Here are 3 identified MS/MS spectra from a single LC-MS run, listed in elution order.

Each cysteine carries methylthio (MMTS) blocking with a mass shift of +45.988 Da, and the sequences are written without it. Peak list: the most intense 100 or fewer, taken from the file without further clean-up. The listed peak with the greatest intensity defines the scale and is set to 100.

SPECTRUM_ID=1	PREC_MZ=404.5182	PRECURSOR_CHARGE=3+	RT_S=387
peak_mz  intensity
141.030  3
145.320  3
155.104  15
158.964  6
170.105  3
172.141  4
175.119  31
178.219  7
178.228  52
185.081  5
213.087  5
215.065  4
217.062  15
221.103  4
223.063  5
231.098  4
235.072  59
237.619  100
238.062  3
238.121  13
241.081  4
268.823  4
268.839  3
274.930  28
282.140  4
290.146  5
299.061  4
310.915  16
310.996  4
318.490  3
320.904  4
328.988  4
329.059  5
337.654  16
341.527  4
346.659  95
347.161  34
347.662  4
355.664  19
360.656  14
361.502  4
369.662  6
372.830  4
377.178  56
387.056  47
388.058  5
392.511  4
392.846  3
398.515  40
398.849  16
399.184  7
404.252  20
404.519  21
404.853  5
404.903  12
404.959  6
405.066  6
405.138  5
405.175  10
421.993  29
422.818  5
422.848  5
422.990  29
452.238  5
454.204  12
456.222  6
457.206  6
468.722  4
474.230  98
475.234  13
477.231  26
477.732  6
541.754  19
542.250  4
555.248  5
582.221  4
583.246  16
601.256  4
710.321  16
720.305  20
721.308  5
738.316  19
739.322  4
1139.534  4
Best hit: EEGREHPSDR
Confidence in the match: almost certain, 99%
Other possibilities: none
Monoisotopic mass: 1210.5327 Da
Backbone bonds with an ion: 7 of 9
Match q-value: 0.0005
What each peak is: y1 at 175.119 | y2 at 290.146 | y3 at 377.178 | y4 at 474.230 | y4^2+ at 237.619 | y8^2+ at 477.231 | y8^3+ at 318.490 | y9^2+ at 541.754 | y9^3+ at 361.502 | b5 at 601.256 | b6 at 738.316 | b6^2+ at 369.662 | y4-18 at 456.222 | y4-17 at 457.206 | y8-17^2+ at 468.722 | b2-18 at 241.081 | b4-18 at 454.204 | b5-18 at 583.246 | b6-18 at 720.305 | b6-18^2+ at 360.656 | a2 at 231.098 | a6 at 710.321 | p-18^3+ at 398.515 | p^3+ at 404.519 | y4^2+ iso1 at 238.121 | p-18^3+ iso1 at 398.849 | p-18^3+ iso2 at 399.184 | p^3+ iso1 at 404.853 | y4 iso1 at 475.234 | y8^2+ iso1 at 477.732 | b6-18 iso1 at 721.308 | b6 iso1 at 739.322

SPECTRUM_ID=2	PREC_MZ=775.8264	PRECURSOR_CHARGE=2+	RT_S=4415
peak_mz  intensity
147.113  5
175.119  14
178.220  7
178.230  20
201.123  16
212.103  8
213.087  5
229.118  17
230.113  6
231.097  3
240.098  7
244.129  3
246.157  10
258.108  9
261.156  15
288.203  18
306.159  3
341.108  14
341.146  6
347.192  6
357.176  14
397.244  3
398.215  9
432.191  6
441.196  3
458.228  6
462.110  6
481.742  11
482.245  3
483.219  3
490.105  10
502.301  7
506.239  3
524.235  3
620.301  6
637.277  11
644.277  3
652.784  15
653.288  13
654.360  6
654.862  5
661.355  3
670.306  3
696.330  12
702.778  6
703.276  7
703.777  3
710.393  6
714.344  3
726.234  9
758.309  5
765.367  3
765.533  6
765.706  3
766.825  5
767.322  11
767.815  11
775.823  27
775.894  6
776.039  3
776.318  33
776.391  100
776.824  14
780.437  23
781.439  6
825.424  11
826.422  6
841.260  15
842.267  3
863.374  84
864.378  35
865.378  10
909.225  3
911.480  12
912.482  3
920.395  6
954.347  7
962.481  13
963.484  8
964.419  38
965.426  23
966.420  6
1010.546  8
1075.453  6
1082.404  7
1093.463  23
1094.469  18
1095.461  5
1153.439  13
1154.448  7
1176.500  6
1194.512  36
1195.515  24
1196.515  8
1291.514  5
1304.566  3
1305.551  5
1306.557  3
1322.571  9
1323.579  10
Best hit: (pyro)-QDNCVHDLQAHNK
Confidence in the match: almost certain, 99%
Other possibilities: none
Monoisotopic mass: 1549.6402 Da
Backbone bonds with an ion: 10 of 12
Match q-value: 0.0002
What each peak is: y1 at 147.113 | y2 at 261.156 | y3 at 398.215 | y6 at 710.393 | y7 at 825.424 | y8 at 962.481 | y8^2+ at 481.742 | b3 at 341.108 | b4 at 490.105 | b6 at 726.234 | b7 at 841.260 | b8 at 954.347 | b9 at 1082.404 | b10 at 1153.439 | b12^2+ at 702.778 | y2-17 at 244.129 | y6-17^2+ at 347.192 | a4 at 462.110 | p-18^2+ at 766.825 | p^2+ at 775.823 | y8^2+ iso1 at 482.245 | b12^2+ iso1 at 703.276 | b12^2+ iso2 at 703.777 | p^2+ iso1 at 776.318 | p^2+ iso2 at 776.824 | y7 iso1 at 826.422 | b7 iso1 at 842.267 | y8 iso1 at 963.484 | b10 iso1 at 1154.448
Apparently also in the isolation window: VEQTETPEMMEAR [z=2] - y1 at 175.119 | b2 at 229.118 | y2 at 246.157 | b3 at 357.176 | b4 at 458.228 | y4 at 506.239 | y5 at 637.277 | y7 at 863.374 | y8 at 964.419 | y9 at 1093.463 | y10 at 1194.512 | y11 at 1322.571

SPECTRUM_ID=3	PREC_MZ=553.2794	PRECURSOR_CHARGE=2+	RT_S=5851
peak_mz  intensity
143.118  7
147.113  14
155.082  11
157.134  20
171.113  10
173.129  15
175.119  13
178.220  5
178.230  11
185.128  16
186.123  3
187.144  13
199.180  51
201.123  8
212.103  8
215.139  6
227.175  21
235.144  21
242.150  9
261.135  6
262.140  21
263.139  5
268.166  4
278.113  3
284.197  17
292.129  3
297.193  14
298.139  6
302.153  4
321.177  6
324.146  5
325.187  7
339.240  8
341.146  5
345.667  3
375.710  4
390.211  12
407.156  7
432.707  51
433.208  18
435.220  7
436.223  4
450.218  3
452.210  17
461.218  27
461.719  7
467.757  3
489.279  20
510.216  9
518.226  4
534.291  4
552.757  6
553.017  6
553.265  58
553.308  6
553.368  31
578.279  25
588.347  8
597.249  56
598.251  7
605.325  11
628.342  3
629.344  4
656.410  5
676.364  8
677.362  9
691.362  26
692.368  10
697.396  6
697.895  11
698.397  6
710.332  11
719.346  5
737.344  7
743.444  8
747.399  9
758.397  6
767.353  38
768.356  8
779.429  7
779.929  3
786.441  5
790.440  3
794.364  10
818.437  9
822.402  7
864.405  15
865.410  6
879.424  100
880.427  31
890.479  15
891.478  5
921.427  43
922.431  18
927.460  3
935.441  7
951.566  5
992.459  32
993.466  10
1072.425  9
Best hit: IAGPGLSSCVR
Confidence in the match: almost certain, 99%
Other possibilities: none
Monoisotopic mass: 1104.5420 Da
Backbone bonds with an ion: 8 of 10
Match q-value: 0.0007
What each peak is: y1 at 175.119 | y4 at 510.216 | y5 at 597.249 | y6 at 710.332 | y7 at 767.353 | y8 at 864.405 | y8^2+ at 432.707 | y9 at 921.427 | y9^2+ at 461.218 | y10 at 992.459 | b2 at 185.128 | b3 at 242.150 | y9-18^2+ at 452.210 | a2 at 157.134 | int GPG at 212.103 | int PGL at 268.166 | int GPGL at 325.187 | y8^2+ iso1 at 433.208 | y9^2+ iso1 at 461.719 | y5 iso1 at 598.251 | y7 iso1 at 768.356 | y8 iso1 at 865.410 | y9 iso1 at 922.431 | y10 iso1 at 993.466

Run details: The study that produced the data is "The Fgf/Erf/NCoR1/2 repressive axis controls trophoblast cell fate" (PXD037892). Organism: Mus musculus. Anti-FLAG M2 co-immunoprecipitation from nuclear extracts of Tbl1x-3xFlag trophoblast stem cells; on-bead trypsin/LysC digestion; nano RSLC coupled to Orbitrap Fusion Lumos or Q Exactive HF. Sample conditions: strain: TSGFP trophoblast stem cell line; material: trophoblast stem cells; genotype: Tbl1x-3xFlag overexpression; treatment: PD0325901; dose: 3 µM; extract: anti-FLAG co-immunoprecipitation of nuclear extract, on-bead digest; method: Orbitrap Fusion Lumos. The protein sample was treated with trypsin for digestion. Precursors were fragmented using HCD.